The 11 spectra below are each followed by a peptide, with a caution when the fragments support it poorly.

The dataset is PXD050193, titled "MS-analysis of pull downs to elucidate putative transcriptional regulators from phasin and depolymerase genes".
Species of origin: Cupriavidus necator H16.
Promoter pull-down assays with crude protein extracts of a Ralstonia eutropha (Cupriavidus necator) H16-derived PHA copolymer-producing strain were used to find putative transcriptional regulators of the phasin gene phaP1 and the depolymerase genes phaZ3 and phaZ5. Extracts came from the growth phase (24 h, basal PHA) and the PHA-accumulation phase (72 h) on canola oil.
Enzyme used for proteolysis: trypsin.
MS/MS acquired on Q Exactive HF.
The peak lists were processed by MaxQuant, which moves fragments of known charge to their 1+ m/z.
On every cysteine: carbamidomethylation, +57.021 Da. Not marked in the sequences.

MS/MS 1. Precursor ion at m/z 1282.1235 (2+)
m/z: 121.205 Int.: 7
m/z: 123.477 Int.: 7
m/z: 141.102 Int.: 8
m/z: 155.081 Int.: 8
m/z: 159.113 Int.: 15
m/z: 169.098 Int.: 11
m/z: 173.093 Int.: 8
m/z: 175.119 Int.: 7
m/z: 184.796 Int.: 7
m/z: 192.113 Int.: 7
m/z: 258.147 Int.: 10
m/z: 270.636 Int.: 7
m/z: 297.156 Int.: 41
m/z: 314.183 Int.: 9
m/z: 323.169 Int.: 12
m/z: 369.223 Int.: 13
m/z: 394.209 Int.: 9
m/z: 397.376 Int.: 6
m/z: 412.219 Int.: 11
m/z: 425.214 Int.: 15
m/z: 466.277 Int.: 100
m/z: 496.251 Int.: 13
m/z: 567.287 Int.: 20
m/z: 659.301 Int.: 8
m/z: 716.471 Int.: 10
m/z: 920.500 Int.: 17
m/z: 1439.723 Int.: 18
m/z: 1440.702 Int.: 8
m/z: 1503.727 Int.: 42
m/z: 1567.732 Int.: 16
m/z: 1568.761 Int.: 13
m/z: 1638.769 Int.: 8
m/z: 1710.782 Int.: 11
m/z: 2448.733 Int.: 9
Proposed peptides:
- SVATAPAQQAAPM(+15.99)QQM(+15.99)PQQTPPPR	0.90
Species: Cupriavidus necator
Measured neutral mass: 2562.232 Da
Peak labels: 175.119 y1, 369.223 y3, 466.277 y4, 920.500 y8, 1567.732 y13, 1638.769 y14, 258.147 b3, 169.098 b2-H2O, 412.219 b5-H2O, 159.113 a2, 155.081 internal AT-H2O, 173.093 internal AT, 297.156 internal PAQ, 425.214 internal PAQQ, 496.251 internal PAQQA, 567.287 internal PAQQAA

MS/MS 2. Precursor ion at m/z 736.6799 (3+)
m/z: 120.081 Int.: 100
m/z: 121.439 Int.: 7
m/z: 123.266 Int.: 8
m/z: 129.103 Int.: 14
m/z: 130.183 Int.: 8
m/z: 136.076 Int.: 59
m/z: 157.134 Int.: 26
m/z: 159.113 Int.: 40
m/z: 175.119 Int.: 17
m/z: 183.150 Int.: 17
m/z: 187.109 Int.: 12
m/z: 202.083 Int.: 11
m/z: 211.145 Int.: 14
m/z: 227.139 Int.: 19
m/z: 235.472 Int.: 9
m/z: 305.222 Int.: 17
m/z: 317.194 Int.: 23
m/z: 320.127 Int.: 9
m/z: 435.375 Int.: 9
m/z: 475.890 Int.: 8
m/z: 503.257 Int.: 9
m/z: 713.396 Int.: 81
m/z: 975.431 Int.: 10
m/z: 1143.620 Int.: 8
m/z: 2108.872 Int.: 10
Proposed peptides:
- DGFASLREDEDM(+15.99)LPLADAAR	0.90
Species: Cupriavidus necator
Measured neutral mass: 2207.018 Da
Peak labels: 175.119 y1, 317.194 y3, 503.257 y5, 713.396 y7, 320.127 b3, 183.150 internal LP-CO, 211.145 internal LP, 120.081 immonium F

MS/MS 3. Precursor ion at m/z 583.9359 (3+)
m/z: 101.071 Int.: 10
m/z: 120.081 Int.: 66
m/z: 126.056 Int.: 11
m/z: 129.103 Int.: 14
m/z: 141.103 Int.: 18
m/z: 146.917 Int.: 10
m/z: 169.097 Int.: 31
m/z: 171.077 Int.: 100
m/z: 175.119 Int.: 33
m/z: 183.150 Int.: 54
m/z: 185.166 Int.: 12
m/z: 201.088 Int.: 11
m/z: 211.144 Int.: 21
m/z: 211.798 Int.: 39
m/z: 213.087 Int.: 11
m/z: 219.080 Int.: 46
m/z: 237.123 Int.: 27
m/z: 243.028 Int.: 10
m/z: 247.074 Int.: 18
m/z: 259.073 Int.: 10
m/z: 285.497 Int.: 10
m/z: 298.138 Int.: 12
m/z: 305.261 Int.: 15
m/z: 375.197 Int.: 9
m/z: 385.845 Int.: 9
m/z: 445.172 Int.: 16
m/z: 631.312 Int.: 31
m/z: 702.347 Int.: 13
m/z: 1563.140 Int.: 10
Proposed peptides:
- DMPIPAEM(+15.99)FAQQAER	0.90
Species: Cupriavidus necator
Measured neutral mass: 1748.786 Da
Peak labels: 175.119 y1, 375.197 y3, 631.312 y5, 702.347 y6, 247.074 b2, 219.080 a2, 298.138 internal PAE, 445.172 internal PAEM(+15.99), 101.071 immonium Q, 120.081 immonium F

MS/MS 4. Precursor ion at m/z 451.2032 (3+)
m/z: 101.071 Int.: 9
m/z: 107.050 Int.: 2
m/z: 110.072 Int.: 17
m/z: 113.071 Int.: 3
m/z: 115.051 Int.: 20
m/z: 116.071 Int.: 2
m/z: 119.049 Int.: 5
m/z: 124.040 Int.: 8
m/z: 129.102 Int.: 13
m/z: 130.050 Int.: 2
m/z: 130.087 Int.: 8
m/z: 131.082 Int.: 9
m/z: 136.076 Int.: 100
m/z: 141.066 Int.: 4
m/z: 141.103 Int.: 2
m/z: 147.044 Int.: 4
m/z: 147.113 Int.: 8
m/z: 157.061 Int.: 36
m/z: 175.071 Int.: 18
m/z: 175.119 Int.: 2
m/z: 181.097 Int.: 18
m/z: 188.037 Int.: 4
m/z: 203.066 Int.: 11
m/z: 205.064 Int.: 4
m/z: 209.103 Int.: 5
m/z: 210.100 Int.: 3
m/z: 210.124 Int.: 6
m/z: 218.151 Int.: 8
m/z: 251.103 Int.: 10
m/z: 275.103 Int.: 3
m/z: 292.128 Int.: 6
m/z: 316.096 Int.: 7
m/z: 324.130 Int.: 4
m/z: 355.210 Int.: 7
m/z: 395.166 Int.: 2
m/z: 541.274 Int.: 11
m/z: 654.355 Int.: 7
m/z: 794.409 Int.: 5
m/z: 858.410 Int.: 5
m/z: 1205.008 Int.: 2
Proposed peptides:
- SDYQGM(+15.99)LGEHAK	0.99
Species: Cupriavidus necator
Measured neutral mass: 1350.588 Da
Peak labels: 147.113 y1, 218.151 y2, 355.210 y3, 541.274 y5, 654.355 y6, 858.410 y8, 203.066 b2, 129.102 y1-H2O, 130.087 y1-NH3, 175.071 a2, 205.064 internal GM(+15.99), 209.103 internal HA, 292.128 internal YQ, 324.130 internal GEH, 395.166 internal GEHA, 101.071 immonium Q, 110.072 immonium H, 136.076 immonium Y

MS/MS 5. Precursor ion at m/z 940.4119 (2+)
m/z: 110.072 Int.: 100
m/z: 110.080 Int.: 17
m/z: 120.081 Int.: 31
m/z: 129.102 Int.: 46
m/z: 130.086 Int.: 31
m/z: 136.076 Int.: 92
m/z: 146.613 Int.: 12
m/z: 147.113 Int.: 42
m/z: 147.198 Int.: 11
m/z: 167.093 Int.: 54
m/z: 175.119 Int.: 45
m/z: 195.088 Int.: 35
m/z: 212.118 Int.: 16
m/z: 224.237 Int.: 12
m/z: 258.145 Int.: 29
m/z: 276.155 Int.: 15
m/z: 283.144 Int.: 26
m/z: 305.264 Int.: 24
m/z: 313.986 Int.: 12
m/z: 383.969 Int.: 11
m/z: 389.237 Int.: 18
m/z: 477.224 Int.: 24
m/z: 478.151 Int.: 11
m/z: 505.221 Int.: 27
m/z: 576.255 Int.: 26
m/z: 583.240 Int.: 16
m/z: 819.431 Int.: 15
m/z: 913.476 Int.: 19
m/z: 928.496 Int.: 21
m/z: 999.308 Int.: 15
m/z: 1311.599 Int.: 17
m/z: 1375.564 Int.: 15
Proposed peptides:
- FYGHAM(+15.99)QGMMGTYLEK	0.50
- FYGHAMQGM(+15.99)MGTYLEK	0.20
- FYGHAMQGMM(+15.99)GTYLEK	0.15
Species: Cupriavidus necator
Measured neutral mass: 1878.809 Da
Peak labels under the best match: 147.113 y1, 276.155 y2, 389.237 y3, 505.221 b4, 576.255 b5, 129.102 y1-H2O, 130.086 y1-NH3, 258.145 y2-H2O, 1311.599 y12-CH4SO, 283.144 a2, 477.224 a4, 167.093 internal GH-CO, 195.088 internal GH, 110.072 immonium H, 120.081 immonium F, 136.076 immonium Y

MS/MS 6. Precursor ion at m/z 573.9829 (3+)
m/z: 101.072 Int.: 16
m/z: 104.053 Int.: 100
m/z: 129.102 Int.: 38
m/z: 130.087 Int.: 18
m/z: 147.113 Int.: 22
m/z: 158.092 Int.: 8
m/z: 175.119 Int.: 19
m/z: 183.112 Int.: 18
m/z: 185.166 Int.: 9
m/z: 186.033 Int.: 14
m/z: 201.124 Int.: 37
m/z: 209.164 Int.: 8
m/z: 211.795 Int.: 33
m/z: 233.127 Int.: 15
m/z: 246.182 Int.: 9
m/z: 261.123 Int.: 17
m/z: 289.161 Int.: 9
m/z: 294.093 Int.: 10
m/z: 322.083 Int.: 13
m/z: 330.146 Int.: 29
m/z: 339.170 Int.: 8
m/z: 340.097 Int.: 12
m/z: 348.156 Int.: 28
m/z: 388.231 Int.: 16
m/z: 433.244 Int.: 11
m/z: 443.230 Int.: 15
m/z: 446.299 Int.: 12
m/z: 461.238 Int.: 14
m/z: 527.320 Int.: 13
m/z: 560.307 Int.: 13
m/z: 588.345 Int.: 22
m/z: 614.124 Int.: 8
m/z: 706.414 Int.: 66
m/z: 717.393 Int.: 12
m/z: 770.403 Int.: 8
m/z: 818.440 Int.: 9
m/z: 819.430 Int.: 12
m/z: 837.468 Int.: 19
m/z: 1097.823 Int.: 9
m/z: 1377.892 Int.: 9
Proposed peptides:
- EVQKDIGLMPYSIVK	0.90
Species: Cupriavidus necator
Measured neutral mass: 1718.927 Da
Peak labels: 147.113 y1, 246.182 y2, 446.299 y4, 706.414 y6, 837.468 y7, 770.403 b7, 129.102 y1-H2O, 130.087 y1-NH3, 339.170 b3-H2O, 433.244 b8-H2O++, 201.124 a2, 261.123 internal PY, 330.146 internal PYS-H2O, 348.156 internal PYS, 461.238 internal PYSI, 560.307 internal PYSIV, 101.072 immonium Q, 104.053 immonium M

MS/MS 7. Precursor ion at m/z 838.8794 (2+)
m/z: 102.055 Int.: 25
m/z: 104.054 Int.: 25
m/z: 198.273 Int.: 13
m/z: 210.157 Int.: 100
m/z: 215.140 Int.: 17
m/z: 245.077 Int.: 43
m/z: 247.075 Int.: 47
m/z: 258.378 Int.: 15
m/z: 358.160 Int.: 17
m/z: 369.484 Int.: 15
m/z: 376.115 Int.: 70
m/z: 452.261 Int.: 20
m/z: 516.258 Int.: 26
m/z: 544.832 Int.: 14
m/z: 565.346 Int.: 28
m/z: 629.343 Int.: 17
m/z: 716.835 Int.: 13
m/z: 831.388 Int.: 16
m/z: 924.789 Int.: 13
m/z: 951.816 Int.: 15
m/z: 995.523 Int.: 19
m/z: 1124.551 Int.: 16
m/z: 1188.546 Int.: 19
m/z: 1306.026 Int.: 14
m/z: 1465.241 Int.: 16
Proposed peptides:
- MDEIEDLSDLPM(+15.99)PR	0.90
Species: Cupriavidus necator
Measured neutral mass: 1675.744 Da
Peak labels: 516.258 y4, 629.343 y5, 831.388 y7, 1188.546 y10, 247.075 b2, 376.115 b3, 452.261 y4-CH4SO, 565.346 y5-CH4SO, 1124.551 y10-CH4SO, 358.160 internal DEI, 102.055 immonium E, 104.054 immonium M

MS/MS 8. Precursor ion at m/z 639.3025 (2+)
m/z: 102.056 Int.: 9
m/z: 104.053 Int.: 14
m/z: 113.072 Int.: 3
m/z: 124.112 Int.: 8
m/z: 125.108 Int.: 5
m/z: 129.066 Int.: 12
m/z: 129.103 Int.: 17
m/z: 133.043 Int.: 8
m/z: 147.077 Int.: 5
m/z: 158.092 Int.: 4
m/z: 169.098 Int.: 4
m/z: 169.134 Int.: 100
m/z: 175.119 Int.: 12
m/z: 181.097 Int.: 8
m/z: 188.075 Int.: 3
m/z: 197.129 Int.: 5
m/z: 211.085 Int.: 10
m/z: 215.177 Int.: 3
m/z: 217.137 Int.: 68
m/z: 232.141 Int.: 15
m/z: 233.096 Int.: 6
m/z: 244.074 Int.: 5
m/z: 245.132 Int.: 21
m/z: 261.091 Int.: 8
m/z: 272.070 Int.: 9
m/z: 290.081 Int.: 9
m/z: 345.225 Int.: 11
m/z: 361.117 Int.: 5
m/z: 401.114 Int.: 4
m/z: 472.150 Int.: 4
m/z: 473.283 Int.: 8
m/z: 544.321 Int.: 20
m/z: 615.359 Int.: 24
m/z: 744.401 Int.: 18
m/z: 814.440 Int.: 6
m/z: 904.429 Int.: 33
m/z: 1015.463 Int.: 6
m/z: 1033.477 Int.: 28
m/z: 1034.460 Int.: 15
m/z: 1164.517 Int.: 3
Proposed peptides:
- LMECEAAQLGR	0.99
Species: Cupriavidus necator
Measured neutral mass: 1276.590 Da
Peak labels: 175.119 y1, 232.141 y2, 345.225 y3, 473.283 y4, 544.321 y5, 615.359 y6, 744.401 y7, 904.429 y8, 1033.477 y9, 1164.517 y10, 245.132 b2, 158.092 y1-NH3, 1015.463 y9-H2O, 217.137 a2, 233.096 internal ME-CO, 261.091 internal ME, 272.070 internal EC-H2O, 290.081 internal EC, 361.117 internal CEA, 102.056 immonium E, 104.053 immonium M, 133.043 immonium C(cam)

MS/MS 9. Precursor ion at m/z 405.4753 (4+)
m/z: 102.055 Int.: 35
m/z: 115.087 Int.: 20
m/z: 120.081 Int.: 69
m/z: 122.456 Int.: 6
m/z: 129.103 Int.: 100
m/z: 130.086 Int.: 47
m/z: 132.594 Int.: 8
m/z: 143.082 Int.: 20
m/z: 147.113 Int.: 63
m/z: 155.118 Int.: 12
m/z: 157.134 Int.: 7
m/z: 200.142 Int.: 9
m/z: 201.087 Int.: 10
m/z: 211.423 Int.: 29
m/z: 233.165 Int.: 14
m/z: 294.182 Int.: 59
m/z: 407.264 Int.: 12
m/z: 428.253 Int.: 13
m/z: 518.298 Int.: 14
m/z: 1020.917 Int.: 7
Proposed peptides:
- KAIDAGDKAAAAEIFK	0.90
Species: Cupriavidus necator
Measured neutral mass: 1617.872 Da
Peak labels: 147.113 y1, 294.182 y2, 407.264 y3, 200.142 b2, 428.253 b4, 129.103 y1-H2O, 130.086 y1-NH3, 518.298 y4-H2O, 115.087 internal AA-CO, 143.082 internal AA, 201.087 internal AE, 102.055 immonium E, 120.081 immonium F

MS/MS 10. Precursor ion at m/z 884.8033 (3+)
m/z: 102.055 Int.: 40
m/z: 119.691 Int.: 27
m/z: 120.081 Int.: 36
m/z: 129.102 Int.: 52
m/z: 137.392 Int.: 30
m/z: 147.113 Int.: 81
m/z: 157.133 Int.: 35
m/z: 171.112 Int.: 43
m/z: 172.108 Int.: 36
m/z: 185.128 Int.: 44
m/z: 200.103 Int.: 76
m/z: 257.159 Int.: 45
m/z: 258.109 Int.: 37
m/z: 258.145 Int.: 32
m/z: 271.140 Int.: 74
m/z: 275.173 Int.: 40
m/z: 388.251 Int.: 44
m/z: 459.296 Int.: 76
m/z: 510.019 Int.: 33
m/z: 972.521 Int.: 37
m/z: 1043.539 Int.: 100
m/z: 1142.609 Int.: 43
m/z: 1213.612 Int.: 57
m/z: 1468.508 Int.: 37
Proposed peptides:
- QAAINTAQGEASAILAVAEANAQAIQK	0.90
Species: Cupriavidus necator
Measured neutral mass: 2651.388 Da
Peak labels: 147.113 y1, 275.173 y2, 388.251 y3, 459.296 y4, 972.521 y9, 1043.539 y10, 1142.609 y11, 200.103 b2, 271.140 b3, 129.102 y1-H2O, 257.159 y2-H2O, 258.145 y2-NH3, 172.108 a2, 157.133 internal AI-CO, 171.112 internal AV, 185.128 internal AI, 258.109 internal GEA, 102.055 immonium E

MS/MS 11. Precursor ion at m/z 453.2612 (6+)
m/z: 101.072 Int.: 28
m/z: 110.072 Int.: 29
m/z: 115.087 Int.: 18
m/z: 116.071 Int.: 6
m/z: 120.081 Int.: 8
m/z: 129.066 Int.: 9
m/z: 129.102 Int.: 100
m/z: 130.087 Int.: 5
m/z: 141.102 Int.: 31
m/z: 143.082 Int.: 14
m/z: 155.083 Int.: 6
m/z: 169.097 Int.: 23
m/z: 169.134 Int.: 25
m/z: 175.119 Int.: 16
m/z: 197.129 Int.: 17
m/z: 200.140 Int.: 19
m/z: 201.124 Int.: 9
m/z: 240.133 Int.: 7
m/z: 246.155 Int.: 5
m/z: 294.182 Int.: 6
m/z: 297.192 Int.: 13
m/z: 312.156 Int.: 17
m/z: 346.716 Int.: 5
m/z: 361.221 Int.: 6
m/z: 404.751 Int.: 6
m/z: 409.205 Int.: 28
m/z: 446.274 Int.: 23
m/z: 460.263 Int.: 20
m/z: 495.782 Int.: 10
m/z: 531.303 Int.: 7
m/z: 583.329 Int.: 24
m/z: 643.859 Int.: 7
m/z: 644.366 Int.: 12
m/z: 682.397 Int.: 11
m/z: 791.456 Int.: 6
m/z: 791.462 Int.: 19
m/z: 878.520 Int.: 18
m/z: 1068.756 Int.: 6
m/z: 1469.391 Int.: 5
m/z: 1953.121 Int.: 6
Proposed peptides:
- RRPAPAAAQAAAPAKPPVDPVVHSIAR	0.90
Species: Cupriavidus necator
Measured neutral mass: 2713.524 Da
Peak labels: 175.119 y1, 246.155 y2, 446.274 y4, 583.329 y5, 682.397 y6, 878.520 y8, 643.859 y12++, 791.462 b8, 460.263 b9++, 495.782 b10++, 531.303 b11++, 240.133 internal APA, 294.182 internal PPV, 297.192 internal PAK, 312.156 internal PVD, 409.205 internal PPVD, 101.072 immonium Q, 110.072 immonium H